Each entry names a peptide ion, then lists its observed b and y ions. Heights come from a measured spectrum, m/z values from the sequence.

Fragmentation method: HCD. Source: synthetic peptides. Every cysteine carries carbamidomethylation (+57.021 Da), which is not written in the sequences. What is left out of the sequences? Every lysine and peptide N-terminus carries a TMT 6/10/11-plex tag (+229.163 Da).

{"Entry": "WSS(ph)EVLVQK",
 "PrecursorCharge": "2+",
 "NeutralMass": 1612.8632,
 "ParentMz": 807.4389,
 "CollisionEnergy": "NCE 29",
 "mz": [376.276, 416.250, 503.282, 504.334, 603.403, 716.487, 815.555, 898.391, 944.598, 1011.475, 1110.543, 1111.596, 1238.602],
 "h": [99, 75, 35, 100, 61, 80, 36, 23, 53, 17, 26, 17, 12],
 "ion": ["y1", "b1", "b2", "y2", "y3", "y4", "y5", "b5", "y6", "b6", "b7", "y7", "b8"]}

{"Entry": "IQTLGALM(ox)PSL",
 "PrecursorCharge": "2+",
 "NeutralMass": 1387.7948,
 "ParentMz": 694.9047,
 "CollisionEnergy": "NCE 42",
 "mz": [132.102, 219.134, 316.187, 343.254, 463.222, 471.313, 572.361, 685.445, 742.466, 813.503, 926.587, 1073.623],
 "h": [3, 23, 43, 19, 1, 24, 37, 19, 78, 100, 29, 2],
 "ion": ["y1", "y2", "y3", "b1", "y4", "b2", "b3", "b4", "b5", "b6", "b7", "b8"]}

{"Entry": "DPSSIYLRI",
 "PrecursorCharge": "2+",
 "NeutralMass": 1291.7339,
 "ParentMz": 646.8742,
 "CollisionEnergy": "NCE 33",
 "mz": [132.102, 288.203, 345.197, 401.287, 442.250, 529.282, 564.350, 581.327, 616.314, 677.434, 729.398, 764.466, 851.499, 892.461, 948.551, 1005.545],
 "h": [1, 3, 100, 2, 1, 2, 3, 36, 7, 2, 20, 2, 2, 15, 62, 5],
 "ion": ["y1", "y2", "b1", "y3", "b2", "b3", "y4", "b8++", "b4", "y5", "b5", "y6", "y7", "b6", "y8", "b7"]}

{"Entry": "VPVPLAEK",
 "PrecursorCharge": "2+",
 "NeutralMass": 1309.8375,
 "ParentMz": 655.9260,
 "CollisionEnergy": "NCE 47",
 "mz": [329.239, 376.276, 393.750, 426.291, 505.318, 525.360, 576.355, 689.440, 735.497, 786.492, 885.561, 982.613],
 "h": [100, 53, 2, 22, 29, 15, 52, 17, 1, 61, 5, 10],
 "ion": ["b1", "y1", "y5++", "b2", "y2", "b3", "y3", "y4", "b5", "y5", "y6", "y7"]}

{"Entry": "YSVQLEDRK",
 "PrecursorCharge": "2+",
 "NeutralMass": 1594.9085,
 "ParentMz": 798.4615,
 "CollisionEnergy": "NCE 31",
 "mz": [376.276, 393.234, 445.269, 480.266, 509.298, 532.377, 558.832, 579.334, 602.348, 610.827, 647.404, 707.393, 776.446, 820.477, 889.530, 949.519, 1017.589, 1064.546, 1116.657, 1203.689, 1220.647],
 "h": [36, 30, 2, 18, 3, 100, 2, 17, 5, 9, 31, 18, 14, 10, 10, 27, 15, 94, 12, 33, 18],
 "ion": ["y1", "b1", "y5++", "b2", "y6++", "y2", "y7++", "b3", "y8++", "b8++", "y3", "b4", "y4", "b5", "y5", "b6", "y6", "b7", "y7", "y8", "b8"]}

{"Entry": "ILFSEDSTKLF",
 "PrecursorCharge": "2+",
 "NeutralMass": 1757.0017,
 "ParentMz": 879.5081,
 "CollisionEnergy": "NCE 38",
 "mz": [343.254, 456.338, 603.407, 636.428, 690.439, 737.476, 740.427, 796.969, 819.481, 824.508, 934.508, 939.535, 1021.540, 1068.578, 1122.588, 1155.609, 1302.678, 1415.762],
 "h": [100, 68, 25, 17, 10, 12, 27, 13, 11, 30, 31, 11, 5, 8, 6, 17, 15, 17],
 "ion": ["b1", "b2", "b3", "y3", "b4", "y4", "b9++", "b10++", "b5", "y5", "b6", "y6", "b7", "y7", "b8", "y8", "y9", "y10"]}

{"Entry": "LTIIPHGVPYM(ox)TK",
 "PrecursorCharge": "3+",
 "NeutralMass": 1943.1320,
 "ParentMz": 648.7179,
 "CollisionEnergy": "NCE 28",
 "mz": [343.254, 376.276, 394.215, 442.741, 452.795, 477.323, 481.305, 492.275, 530.839, 557.386, 624.359, 637.842, 660.898, 670.470, 734.415, 787.422, 884.475, 904.582, 961.603, 983.543, 1040.565, 1060.672],
 "h": [2, 5, 2, 55, 23, 6, 100, 3, 89, 10, 8, 6, 2, 45, 2, 5, 61, 5, 3, 2, 5, 13],
 "ion": ["b1", "y1", "y4++", "y5++", "b6++", "y2", "b7++", "y6++", "b8++", "b3", "y3", "y9++", "b10++", "b4", "b11++", "y4", "y5", "b6", "b7", "y6", "y7", "b8"]}

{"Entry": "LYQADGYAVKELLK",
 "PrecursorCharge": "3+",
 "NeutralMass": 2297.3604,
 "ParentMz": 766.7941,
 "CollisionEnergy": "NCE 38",
 "mz": [343.254, 376.276, 489.360, 506.318, 544.876, 594.410, 602.444, 629.929, 634.376, 705.413, 711.460, 731.486, 739.971, 784.448, 797.484, 820.440, 833.003, 848.969, 877.462, 897.032, 905.511, 962.053, 978.564, 1040.525, 1088.744, 1111.562, 1187.813, 1210.631, 1258.850, 1478.935],
 "h": [69, 60, 27, 32, 24, 21, 24, 20, 29, 15, 6, 32, 100, 21, 19, 60, 22, 30, 17, 21, 22, 12, 43, 16, 12, 12, 6, 9, 5, 3],
 "ion": ["b1", "y1", "y2", "b2", "y5++", "y6++", "y3", "y7++", "b3", "b4", "y8++", "y4", "y9++", "b10++", "y10++", "b5", "y11++", "b11++", "b6", "y12++", "b12++", "b13++", "y13++", "b7", "y5", "b8", "y6", "b9", "y7", "y9"]}

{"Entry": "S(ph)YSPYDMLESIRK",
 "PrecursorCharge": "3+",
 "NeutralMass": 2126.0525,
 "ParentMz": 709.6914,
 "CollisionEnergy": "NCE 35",
 "mz": [266.692, 323.234, 366.750, 376.276, 397.169, 431.271, 487.813, 532.377, 553.334, 610.847, 647.264, 692.379, 740.905, 784.421, 861.536, 865.953, 1022.407, 1153.447],
 "h": [2, 3, 37, 43, 22, 5, 4, 3, 100, 5, 7, 3, 50, 22, 4, 24, 13, 4],
 "ion": ["y2++", "y3++", "y4++", "y1", "b1", "y5++", "y6++", "y2", "y7++", "y8++", "b3", "y9++", "y10++", "y11++", "y5", "y12++", "b6", "b7"]}

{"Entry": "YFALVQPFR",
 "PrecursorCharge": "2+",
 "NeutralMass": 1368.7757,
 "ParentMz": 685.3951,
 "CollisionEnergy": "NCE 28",
 "mz": [175.119, 393.234, 419.240, 540.302, 547.299, 611.339, 646.367, 724.423, 759.451, 823.492, 830.488, 951.550, 977.557, 1195.671],
 "h": [76, 100, 36, 45, 16, 49, 18, 69, 24, 64, 36, 85, 55, 14],
 "ion": ["y1", "b1", "y3", "b2", "y4", "b3", "y5", "b4", "y6", "b5", "y7", "b6", "y8", "b8"]}

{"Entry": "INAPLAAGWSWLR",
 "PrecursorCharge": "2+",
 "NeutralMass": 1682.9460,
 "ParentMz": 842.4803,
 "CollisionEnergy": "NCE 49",
 "mz": [175.119, 288.203, 343.254, 457.297, 474.282, 528.334, 561.314, 625.387, 738.471, 747.394, 804.415, 809.508, 875.452, 880.545, 937.567, 946.489, 1059.573, 1156.626, 1227.663, 1341.706],
 "h": [98, 11, 75, 100, 9, 60, 6, 9, 21, 2, 4, 14, 3, 8, 11, 5, 2, 6, 1, 2],
 "ion": ["y1", "y2", "b1", "b2", "y3", "b3", "y4", "b4", "b5", "y5", "y6", "b6", "y7", "b7", "b8", "y8", "y9", "y10", "y11", "y12"]}

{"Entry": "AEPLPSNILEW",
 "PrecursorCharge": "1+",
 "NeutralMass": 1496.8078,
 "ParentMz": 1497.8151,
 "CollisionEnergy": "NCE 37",
 "mz": [301.207, 430.250, 527.303, 640.387, 737.440, 824.472, 938.514, 1051.599, 1164.683, 1293.725],
 "h": [43, 100, 65, 71, 2, 8, 45, 16, 6, 5],
 "ion": ["b1", "b2", "b3", "b4", "b5", "b6", "b7", "b8", "b9", "b10"]}

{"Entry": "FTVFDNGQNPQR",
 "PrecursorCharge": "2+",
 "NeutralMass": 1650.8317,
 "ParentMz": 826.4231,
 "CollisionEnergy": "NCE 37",
 "mz": [175.119, 303.178, 377.239, 400.230, 478.286, 514.273, 577.355, 642.332, 699.353, 724.423, 813.396, 839.450, 928.423, 953.493, 1010.514, 1075.492, 1138.573, 1174.560, 1252.616, 1275.608],
 "h": [38, 3, 55, 37, 56, 10, 41, 3, 12, 18, 100, 47, 14, 9, 9, 24, 10, 14, 11, 25],
 "ion": ["y1", "y2", "b1", "y3", "b2", "y4", "b3", "y5", "y6", "b4", "y7", "b5", "y8", "b6", "b7", "y9", "b8", "y10", "b9", "y11"]}

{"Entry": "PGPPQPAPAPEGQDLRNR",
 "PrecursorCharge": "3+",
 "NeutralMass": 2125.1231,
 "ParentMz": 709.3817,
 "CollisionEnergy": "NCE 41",
 "mz": [175.119, 279.677, 289.162, 337.191, 384.244, 429.731, 481.297, 542.778, 558.347, 626.823, 706.409, 710.868, 823.424, 858.454, 874.498, 1252.639],
 "h": [13, 24, 8, 4, 100, 10, 15, 11, 10, 9, 61, 2, 2, 5, 10, 2],
 "ion": ["y1", "y4++", "y2", "y5++", "b2", "y7++", "b3", "y9++", "y4", "y11++", "b5", "y13++", "y15++", "y7", "b7", "y11"]}